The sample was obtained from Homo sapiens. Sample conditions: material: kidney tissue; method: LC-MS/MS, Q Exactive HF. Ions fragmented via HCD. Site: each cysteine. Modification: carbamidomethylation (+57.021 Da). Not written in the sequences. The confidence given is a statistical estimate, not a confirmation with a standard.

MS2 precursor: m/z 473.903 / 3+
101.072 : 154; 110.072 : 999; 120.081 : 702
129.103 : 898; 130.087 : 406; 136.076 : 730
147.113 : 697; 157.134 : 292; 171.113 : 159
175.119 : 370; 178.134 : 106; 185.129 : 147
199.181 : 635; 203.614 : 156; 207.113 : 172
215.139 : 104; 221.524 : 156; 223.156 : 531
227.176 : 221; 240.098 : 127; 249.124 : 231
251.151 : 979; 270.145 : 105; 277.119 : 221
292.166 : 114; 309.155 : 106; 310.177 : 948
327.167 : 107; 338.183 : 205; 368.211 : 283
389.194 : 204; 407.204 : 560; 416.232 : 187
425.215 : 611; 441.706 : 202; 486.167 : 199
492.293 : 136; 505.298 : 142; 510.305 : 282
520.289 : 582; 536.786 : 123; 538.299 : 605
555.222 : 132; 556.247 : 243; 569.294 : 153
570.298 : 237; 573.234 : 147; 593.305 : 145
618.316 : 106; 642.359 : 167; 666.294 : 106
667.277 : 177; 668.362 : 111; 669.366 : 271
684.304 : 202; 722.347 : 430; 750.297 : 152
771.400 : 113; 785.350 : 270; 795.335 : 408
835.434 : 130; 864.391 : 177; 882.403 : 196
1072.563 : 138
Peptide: HLSSLPTQMDYK
Reliability: 99%
Alternatives: none
Molecular formula: C62H98N16O20S
Monoisotopic mass: 1418.6864 Da
Share of listed intensity explained: 59%
Backbone bonds with an ion: 9 of 11
Protein match: Signal peptidase complex subunit 1 (SPCS1, Q9Y6A9)
Measured neutral mass: 1418.687 Da
Annotation:
147.113	y(1)
310.177	y(2)
556.247	y(4)
684.304	y(5)
785.350	y(6)
882.403	y(7)
441.706	y(7)(2+)
251.151	b(2)
338.183	b(3)
425.215	b(4)
538.299	b(5)
129.103	y(1)-H2O
130.087	y(1)-NH3
292.166	y(2)-H2O
666.294	y(5)-H2O
667.277	y(5)-NH3
864.391	y(7)-H2O
407.204	b(4)-H2O
520.289	b(5)-H2O
223.156	a(2)
510.305	a(5)
309.155	internal PTQ-H2O
327.167	internal PTQ
573.234	internal PTQMD
101.072	Q immonium
110.072	H immonium
136.076	Y immonium
Apparently also in the isolation window: LAYSTLEHGTSLK, 3+, precursor 473.92. Ions: b(2) 185.129, y(5) 505.298, y(6) 642.359, y(7) 771.400, y(10) 1072.563